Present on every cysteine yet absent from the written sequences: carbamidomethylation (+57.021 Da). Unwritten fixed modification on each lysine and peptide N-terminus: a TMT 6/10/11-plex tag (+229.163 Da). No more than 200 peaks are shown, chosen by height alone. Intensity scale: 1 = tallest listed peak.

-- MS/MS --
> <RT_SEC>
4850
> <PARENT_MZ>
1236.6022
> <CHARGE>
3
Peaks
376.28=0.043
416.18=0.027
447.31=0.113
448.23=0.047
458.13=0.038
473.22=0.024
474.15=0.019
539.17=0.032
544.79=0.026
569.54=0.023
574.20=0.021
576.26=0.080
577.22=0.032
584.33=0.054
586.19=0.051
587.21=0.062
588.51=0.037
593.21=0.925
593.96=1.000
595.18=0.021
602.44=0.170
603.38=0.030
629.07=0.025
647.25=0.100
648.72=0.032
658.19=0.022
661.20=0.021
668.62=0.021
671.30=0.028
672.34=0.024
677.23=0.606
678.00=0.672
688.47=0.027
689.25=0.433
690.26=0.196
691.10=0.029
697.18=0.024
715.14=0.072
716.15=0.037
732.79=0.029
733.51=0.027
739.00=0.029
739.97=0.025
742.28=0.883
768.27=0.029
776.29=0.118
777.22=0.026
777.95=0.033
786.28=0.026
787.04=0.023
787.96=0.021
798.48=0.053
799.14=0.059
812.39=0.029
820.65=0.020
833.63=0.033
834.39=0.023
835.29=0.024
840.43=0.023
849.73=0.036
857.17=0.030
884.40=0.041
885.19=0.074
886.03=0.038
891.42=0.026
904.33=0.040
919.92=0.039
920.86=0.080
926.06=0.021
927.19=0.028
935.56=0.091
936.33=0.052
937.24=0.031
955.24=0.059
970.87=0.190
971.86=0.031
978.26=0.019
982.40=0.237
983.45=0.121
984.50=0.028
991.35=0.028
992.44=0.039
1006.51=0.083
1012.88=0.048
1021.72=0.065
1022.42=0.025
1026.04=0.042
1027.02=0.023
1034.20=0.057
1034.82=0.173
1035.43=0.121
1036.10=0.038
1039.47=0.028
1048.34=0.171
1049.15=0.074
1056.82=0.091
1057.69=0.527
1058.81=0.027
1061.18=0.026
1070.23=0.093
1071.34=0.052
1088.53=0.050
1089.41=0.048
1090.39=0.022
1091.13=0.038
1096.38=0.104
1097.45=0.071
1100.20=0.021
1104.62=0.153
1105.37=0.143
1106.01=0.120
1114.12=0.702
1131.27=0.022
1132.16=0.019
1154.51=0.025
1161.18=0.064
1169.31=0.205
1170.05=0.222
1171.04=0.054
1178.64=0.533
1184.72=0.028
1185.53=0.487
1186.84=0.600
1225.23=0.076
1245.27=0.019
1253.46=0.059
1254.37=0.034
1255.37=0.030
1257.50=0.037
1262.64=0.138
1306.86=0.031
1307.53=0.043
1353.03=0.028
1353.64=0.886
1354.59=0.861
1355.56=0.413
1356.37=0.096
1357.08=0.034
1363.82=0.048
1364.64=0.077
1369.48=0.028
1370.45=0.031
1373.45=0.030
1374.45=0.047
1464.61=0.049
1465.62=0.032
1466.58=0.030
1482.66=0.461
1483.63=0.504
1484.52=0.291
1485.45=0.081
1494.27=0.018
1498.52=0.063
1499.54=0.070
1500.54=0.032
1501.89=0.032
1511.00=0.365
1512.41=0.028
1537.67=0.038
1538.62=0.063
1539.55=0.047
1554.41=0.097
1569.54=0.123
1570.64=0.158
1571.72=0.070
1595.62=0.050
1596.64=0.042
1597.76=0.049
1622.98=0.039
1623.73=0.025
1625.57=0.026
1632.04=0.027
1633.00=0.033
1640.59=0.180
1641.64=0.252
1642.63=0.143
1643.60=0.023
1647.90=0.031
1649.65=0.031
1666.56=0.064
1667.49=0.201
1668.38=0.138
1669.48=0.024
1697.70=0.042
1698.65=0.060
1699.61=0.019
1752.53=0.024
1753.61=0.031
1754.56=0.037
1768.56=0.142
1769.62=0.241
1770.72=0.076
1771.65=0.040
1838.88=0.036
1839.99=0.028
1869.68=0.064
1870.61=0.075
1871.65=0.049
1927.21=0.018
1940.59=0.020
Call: GEGESPPVNGTDEAAGATGDAIEPAPPSQEAEAK
Estimated probability: 99%
Monoisotopic mass: 3706.7852 Da | Mass error: -0.1 ppm | Explained intensity: 44% | Cleavages seen: 25 of 33 | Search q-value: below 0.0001 | Species: Mus musculus | Neutral mass: 3706.785 Da
What each peak is: {"376.28": "y1+", "416.18": "b2+", "447.31": "y2+", "448.23": "y2+ isotope", "473.22": "b3+", "576.26": "y3+", "577.22": "y3+ isotope", "593.21": "y9++", "647.25": "y4+", "677.23": "y11++", "689.25": "b5+", "690.26": "b5+ isotope", "742.28": "y12++", "768.27": "b6-H2O+", "776.29": "y5+", "777.22": "y5+ isotope", "786.28": "b6+", "904.33": "y6+", "935.56": "b18++", "970.87": "y17++", "982.40": "b8+", "983.45": "b8+ isotope", "991.35": "y7+", "1006.51": "y18++", "1034.82": "y19++", "1048.34": "b21-H2O++ or b21-NH3++", "1056.82": "b21++", "1070.23": "y20++", "1088.53": "y8+", "1096.38": "b9+", "1097.45": "b9+ isotope", "1104.62": "b22-H2O++", "1106.01": "y21++", "1170.05": "y22++", "1185.53": "y9+", "1353.64": "y11+", "1354.59": "y11+ isotope", "1369.48": "b12+", "1482.66": "y12+", "1483.63": "y12+ isotope", "1498.52": "b13+", "1499.54": "b13+ isotope", "1569.54": "b14+", "1640.59": "b15+", "1697.70": "b16+", "1838.88": "y16+", "1839.99": "y16+ isotope"}

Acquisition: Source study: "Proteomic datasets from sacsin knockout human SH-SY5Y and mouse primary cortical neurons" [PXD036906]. This one is from Mus musculus. Digest: trypsin. Fragmentation was carried out by CID. Expect fragment mass errors of up to 0.5 m/z.